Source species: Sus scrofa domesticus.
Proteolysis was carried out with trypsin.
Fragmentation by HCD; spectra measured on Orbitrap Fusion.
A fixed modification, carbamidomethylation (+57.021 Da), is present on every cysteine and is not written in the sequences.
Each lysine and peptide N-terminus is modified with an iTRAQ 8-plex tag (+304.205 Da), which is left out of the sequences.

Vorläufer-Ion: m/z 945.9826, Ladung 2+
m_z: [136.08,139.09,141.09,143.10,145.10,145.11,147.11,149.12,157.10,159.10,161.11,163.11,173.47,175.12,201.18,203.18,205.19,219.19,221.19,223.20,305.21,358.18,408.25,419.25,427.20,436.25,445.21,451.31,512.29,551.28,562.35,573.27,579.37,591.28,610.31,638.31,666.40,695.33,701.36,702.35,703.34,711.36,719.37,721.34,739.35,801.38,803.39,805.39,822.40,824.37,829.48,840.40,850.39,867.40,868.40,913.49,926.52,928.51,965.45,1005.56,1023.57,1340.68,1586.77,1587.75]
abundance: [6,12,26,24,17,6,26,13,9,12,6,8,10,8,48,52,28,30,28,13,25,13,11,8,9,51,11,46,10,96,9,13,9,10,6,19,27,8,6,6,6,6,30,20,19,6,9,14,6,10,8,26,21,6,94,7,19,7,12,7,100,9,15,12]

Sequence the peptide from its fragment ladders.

The 2+ precursor ion, m/z 945.9826, has neutral mass 1889.951 Da.

The y-ion series, read from the C-terminus, with a start of 19.018 (water plus a proton):
y1 451.31: +432.29 = K(+304.21)
y2 579.37: +128.06 = Q
y3 666.40: +87.03 = S
y4 829.48: +163.08 = Y
y5 926.52: +97.04 = P
y6 1023.57: +97.05 = P
y? 1340.68: +317.11 = a gap, perhaps M + W
Going from the last y ion to the whole peptide (MH+): 550.28 = a gap, perhaps D + M, after taking off the terminal +304.21

From the N-terminus, the b series, with one proton (1.007) as its origin:
b1 436.25: +435.24 = M with the terminal +304.21
b2 551.28: +115.03 = D
b3 638.31: +87.03 = S
b4 739.35: +101.04 = T
b5 868.40: +129.05 = E
b6 965.45: +97.05 = P

The spectrum matches MDSTEPPYSQK, whose calculated mass is 1889.965 Da.

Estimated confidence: 0.99
Identified fragments:
m/z 1023.57: y(6)+
m/z 551.28: b(2)+
m/z 868.40: b(5)+
m/z 436.25: b(1)+
m/z 451.31: y(1)+
m/z 666.40: y(3)+
m/z 840.40: a(5)+
m/z 850.39: b(5)-H2O+
m/z 721.34: b(4)-H2O+
m/z 739.35: b(4)+
m/z 638.31: b(3)+
m/z 926.52: y(5)+
m/z 965.45: b(6)+
m/z 408.25: a(1)+
m/z 512.29: y(6)++
m/z 1340.68: y(9)+
m/z 562.35: y(2)-NH3+
m/z 579.37: y(2)+
m/z 829.48: y(4)+
m/z 1005.56: y(6)-H2O+
m/z 136.08: imm. Y
m/z 711.36: a(4)+
m/z 610.31: a(3)+